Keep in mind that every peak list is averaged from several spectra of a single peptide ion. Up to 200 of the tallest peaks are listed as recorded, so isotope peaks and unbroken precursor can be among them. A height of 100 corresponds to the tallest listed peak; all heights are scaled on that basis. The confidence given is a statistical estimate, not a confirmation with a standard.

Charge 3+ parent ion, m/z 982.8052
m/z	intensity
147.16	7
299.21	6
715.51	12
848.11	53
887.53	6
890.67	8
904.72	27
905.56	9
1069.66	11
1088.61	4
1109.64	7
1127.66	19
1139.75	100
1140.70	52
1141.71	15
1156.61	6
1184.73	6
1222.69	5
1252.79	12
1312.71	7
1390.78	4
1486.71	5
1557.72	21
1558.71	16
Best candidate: DGDDRPDGDNVC(cam)AVAHIPVIDVAELQR, probability 0.90
Modified residues: carbamidomethylation on C12 | Backbone bonds with an ion: 7 of 26 | Stretches of unproven order: D1-D7, G8-V11, C12-V14, P18-D21, V22-R27
Identified fragments: 715.51 -> y6, 848.11 -> b16 2+, 904.72 -> b17 2+, 1088.61 -> y20 2+, 1139.75 -> y10, 1140.70 -> y10 M+1, 1156.61 -> b11, 1252.79 -> y11, 1486.71 -> b14, 1557.72 -> b15, 1558.71 -> b15 M+1

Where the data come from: In terms of species, the sample is from Zea mays. The fragmentation method was HCD. Expect fragment mass errors of up to 0.5 m/z.